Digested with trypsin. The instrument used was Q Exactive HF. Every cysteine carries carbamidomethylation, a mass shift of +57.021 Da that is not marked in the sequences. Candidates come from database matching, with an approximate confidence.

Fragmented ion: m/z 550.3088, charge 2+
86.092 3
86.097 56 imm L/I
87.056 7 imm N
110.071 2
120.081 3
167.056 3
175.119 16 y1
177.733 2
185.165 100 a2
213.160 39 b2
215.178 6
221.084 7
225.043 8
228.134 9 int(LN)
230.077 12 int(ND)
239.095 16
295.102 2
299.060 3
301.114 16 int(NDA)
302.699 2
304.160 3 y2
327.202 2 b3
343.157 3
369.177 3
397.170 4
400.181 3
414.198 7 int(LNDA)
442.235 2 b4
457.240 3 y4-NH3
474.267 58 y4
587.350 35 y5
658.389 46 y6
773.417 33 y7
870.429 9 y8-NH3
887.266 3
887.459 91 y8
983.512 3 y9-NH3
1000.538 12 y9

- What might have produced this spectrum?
  * VLNDAIGIER: high